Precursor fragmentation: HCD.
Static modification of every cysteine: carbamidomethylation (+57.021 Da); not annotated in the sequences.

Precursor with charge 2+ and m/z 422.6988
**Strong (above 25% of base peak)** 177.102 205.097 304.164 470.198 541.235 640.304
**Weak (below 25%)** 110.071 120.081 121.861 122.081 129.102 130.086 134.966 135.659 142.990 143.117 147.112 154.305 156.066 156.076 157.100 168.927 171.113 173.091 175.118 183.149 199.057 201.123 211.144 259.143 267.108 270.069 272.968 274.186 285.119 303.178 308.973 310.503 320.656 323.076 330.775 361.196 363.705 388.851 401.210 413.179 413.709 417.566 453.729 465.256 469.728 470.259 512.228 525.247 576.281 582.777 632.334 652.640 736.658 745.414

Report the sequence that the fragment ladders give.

The precursor's neutral mass is 843.383 Da, given m/z 422.6988 and charge 2+.

Starting from water plus a proton (19.018), the y series reads from the C-terminus:
y1 156.076: +137.058 = H
y2 285.119: +129.043 = E
y3 413.179: +128.060 = Q
y4 470.198: +57.019 = G
y5 541.235: +71.037 = A
y6 640.304: +99.069 = V
Subtracting the last y ion from MH+: 204.09 = a gap that may be F + G (this step gives no order)

b ladder as read from the N-terminus, with a proton (1.007) as the base:
b2 205.097: +204.090 = a gap that may be F + G (this step gives no order)
b3 304.164: +99.067 = V

That gives [204.090 Da]VAGQEH; these steps do not settle the rest.

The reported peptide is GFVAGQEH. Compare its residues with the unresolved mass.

The gap of 204.090 is GF, calculated 204.090.
The peptide's calculated mass is 843.388 Da.

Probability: 0.99
Fragment matches: 110.071 = immonium H, 120.081 = immonium F, 143.117 = VA-CO internal, 156.076 = y(1), 171.113 = VA internal, 177.102 = a(2), 205.097 = b(2), 267.108 = y(2)-H2O, 285.119 = y(2), 304.164 = b(3), 320.656 = y(6) 2+, 413.179 = y(3), 470.198 = y(4), 541.235 = y(5), 640.304 = y(6)